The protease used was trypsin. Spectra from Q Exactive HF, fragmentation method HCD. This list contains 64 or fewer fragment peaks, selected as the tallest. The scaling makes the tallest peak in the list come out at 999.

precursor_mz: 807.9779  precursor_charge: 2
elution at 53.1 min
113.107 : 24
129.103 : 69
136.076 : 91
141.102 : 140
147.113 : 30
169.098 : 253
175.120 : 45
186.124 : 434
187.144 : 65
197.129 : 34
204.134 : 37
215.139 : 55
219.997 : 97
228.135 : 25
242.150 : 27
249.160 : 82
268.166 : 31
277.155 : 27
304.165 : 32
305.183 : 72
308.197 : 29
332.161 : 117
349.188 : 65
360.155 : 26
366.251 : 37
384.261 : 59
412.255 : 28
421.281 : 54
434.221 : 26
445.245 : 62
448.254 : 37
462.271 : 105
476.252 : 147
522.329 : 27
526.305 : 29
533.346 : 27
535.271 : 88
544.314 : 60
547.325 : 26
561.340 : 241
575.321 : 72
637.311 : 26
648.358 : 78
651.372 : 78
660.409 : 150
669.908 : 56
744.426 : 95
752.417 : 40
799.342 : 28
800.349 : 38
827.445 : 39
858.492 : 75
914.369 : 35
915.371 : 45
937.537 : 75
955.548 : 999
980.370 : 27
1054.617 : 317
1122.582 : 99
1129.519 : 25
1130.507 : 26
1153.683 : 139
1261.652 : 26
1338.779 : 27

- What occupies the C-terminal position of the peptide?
  Lysine, K.

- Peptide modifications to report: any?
  The answer is yes: carbamidomethylation on K3.

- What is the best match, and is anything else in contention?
  IYK(+57.02)VVPPILTETGK
Match confidence: 90%

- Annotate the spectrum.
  {"y1": 147.113, "y2": 204.134, "y3": 305.183, "y4": 434.221, "y5": 535.271, "y6": 648.358, "y8": 858.492, "y9": 955.548, "y10": 1054.617, "y11": 1153.683, "y12²⁺": 669.908, "b2": 277.155, "b3": 462.271, "b4": 561.340, "b5": 660.409, "y1-H2O": 129.103, "y2-H2O": 186.124, "y9-H2O": 937.537, "b3-NH3": 445.245, "b4-NH3": 544.314, "a2": 249.160, "a4": 533.346, "int(LT-CO)": 187.144, "int(VP)": 197.129, "int(LT)": 215.139, "int(PPI)": 308.197, "int(YK(+57.02))": 349.188, "int(K(+57.02)VV)": 384.261, "int(PPIL)": 421.281, "int(YK(+57.02)V)": 448.254, "int(PPILT)": 522.329, "int(YK(+57.02)VV)": 547.325, "int(PPILTE)": 651.372, "imm(Y)": 136.076}

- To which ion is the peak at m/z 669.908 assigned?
  At m/z 669.908 the ion is y12²⁺, which denotes the last 12 residues (KVVPPILTETGK), charge 2+.

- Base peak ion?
  What appears at m/z 955.548 is y9, namely the last 9 residues (PPILTETGK), charge 1+.

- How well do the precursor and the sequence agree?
  From the calculated m/z, 807.9769, an error of +1.2 ppm follows.

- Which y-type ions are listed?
  y1, y2, y3, y4, y5, y6, y8, y9, y10, y11 and y12.